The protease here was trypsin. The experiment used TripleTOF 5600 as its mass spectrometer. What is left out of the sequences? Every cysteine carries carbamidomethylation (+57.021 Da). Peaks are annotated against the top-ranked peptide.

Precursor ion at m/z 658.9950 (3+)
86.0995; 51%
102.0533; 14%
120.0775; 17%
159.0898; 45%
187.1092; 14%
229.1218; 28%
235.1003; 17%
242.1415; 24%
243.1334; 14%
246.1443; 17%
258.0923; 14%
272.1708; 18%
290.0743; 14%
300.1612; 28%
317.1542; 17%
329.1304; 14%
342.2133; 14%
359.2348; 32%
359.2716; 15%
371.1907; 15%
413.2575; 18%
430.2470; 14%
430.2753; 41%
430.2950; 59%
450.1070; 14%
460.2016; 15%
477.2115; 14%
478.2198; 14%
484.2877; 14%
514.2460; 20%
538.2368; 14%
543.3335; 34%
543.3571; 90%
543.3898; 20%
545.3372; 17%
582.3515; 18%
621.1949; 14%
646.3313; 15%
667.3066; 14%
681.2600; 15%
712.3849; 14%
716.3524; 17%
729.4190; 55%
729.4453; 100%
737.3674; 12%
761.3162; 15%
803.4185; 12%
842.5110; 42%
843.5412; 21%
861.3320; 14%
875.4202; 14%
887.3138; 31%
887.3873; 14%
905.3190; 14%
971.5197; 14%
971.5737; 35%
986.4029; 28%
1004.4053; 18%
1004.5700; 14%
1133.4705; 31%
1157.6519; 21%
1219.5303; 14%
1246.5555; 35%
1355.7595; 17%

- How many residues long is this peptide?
  17 residues in total.

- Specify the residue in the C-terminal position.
  R, that is, arginine.

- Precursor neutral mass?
  1973.963 Da, from (m/z − 1.00728) × 3.

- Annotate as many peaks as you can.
  * 102.0533 = immonium E
* 159.0898 = immonium W
* 300.1612 = b(3)
* 342.2133 = y(3)-NH3
* 359.2348 = y(3)
* 413.2575 = y(4)-NH3
* 430.2753 = y(4)
* 450.1070 = internal-ECC
* 484.2877 = internal-LWLA
* 514.2460 = internal-PTSVE
* 543.3571 = y(5)
* 729.4453 = y(6)
* 842.5110 = y(7)
* 971.5737 = y(8)
* 986.4029 = b(9)-H2O
* 1004.4053 = b(9)
* 1133.4705 = b(10)
* 1157.6519 = y(10)
* 1246.5555 = b(11)
* 1355.7595 = y(12)

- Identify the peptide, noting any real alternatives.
  AVECCPTSVELWLALAR, 99%

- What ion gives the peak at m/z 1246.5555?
  mz=1246.5555; ion=b(11); description=the first 11 residues (AVECCPTSVEL), charge 1+

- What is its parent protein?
  Pre-mRNA-processing factor 6 (PRPF6, O94906), residues 426 to 442.